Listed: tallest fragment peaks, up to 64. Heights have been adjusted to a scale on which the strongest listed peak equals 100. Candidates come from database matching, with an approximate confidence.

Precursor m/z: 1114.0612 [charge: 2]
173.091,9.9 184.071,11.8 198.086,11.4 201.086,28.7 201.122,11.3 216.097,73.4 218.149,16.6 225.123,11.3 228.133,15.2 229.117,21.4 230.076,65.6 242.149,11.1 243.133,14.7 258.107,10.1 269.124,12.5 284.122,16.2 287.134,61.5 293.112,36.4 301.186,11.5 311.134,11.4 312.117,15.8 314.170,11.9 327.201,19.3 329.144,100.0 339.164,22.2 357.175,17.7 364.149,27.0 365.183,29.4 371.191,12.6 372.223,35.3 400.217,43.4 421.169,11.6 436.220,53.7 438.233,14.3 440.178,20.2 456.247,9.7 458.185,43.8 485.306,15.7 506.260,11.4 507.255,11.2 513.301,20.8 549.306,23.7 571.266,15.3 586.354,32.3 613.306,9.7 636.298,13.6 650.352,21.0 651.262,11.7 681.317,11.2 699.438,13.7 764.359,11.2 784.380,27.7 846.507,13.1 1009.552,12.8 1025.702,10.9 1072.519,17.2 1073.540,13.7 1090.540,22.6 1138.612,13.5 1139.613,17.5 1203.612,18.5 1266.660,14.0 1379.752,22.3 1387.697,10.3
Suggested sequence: NDVELNVLQEYFLTIAM[Oxidation]AK [0.99]
Mods: oxidation on M17 | Molecular formula: C100H159N23O32S | Precursor error: -7.3 ppm | Backbone bonds with an ion: 10 of 18 | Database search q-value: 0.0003 | Protein's organism: Flavobacterium johnsoniae
Peak assignments: 201.122 (y2-NH3), 218.149 (y2), 230.076 (b2), 301.186 (y3-CH4SO), 311.134 (b3-H2O), 312.117 (b3-NH3), 327.201 (internal LNV), 329.144 (b3), 339.164 (internal ELN-H2O), 357.175 (internal ELN), 365.183 (y3), 371.191 (internal LQE), 372.223 (y4-CH4SO), 421.169 (internal QEY), 436.220 (y4), 440.178 (b4-H2O), 456.247 (internal VELN), 458.185 (b4), 485.306 (y5-CH4SO), 549.306 (y5), 571.266 (b5), 586.354 (y6-CH4SO), 650.352 (y6), 699.438 (y7-CH4SO), 784.380 (b7), 846.507 (y8-CH4SO), 1138.612 (y10-CH4SO), 1139.613 (y10-CH4SO isotope), 1266.660 (y11-CH4SO), 1379.752 (y12-CH4SO)

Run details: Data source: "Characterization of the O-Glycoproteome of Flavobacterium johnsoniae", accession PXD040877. The sample comes from Flavobacterium johnsoniae UW101. Experimental condition: strain: UW101; material: soluble fraction; extract: SDS-PAGE gel bands, trypsin digest. Digest: trypsin. Which instrument? Orbitrap Fusion Lumos.